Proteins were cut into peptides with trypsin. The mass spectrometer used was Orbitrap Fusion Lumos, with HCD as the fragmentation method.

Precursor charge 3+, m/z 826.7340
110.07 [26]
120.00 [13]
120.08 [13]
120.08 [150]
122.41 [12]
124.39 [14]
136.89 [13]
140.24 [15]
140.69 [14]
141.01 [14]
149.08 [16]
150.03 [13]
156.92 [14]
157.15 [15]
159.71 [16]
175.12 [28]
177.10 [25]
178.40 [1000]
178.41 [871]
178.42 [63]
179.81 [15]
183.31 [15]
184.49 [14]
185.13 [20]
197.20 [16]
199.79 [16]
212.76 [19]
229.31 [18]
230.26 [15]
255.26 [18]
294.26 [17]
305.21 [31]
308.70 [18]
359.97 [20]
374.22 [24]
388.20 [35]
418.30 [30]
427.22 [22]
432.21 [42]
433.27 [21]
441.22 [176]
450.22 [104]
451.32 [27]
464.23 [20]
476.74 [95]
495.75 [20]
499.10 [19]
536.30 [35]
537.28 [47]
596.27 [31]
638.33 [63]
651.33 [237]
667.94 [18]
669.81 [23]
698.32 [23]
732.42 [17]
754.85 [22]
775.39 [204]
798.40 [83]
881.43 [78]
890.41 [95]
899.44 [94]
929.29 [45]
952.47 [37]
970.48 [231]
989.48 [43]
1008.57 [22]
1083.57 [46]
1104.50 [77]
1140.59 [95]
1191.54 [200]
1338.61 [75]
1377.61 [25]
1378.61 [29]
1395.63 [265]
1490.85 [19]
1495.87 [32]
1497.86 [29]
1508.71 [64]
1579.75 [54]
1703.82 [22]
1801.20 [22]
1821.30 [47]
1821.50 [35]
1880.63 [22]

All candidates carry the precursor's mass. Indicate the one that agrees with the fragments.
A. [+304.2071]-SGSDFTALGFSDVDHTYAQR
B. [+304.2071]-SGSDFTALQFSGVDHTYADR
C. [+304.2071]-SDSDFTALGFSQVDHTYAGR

The answer is [+304.2071]-SGSDFTALGFSDVDHTYAQR, option A.

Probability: 99%
Fragment annotation: 110.07 -> imm(H), 120.08 -> imm(F), 175.12 -> y1, 185.13 -> int AL, 305.21 -> cleaved tag, 374.22 -> y3, 388.20 -> y6^2, 536.30 -> b3, 537.28 -> y4, 596.27 -> y10^2, 638.33 -> y5, 651.33 -> b4, 669.81 -> y11^2, 698.32 -> y12^2, 754.85 -> y13^2, 775.39 -> y6, 798.40 -> b5, 881.43 -> b6-H2O, 890.41 -> y7, 899.44 -> b6, 952.47 -> b7-H2O, 970.48 -> b7, 989.48 -> y8, 1083.57 -> b8, 1104.50 -> y9, 1140.59 -> b9, 1191.54 -> y10, 1338.61 -> y11, 1377.61 -> y12-H2O, 1378.61 -> y12-NH3, 1395.63 -> y12, 1508.71 -> y13, 1579.75 -> y14, 1703.82 -> b14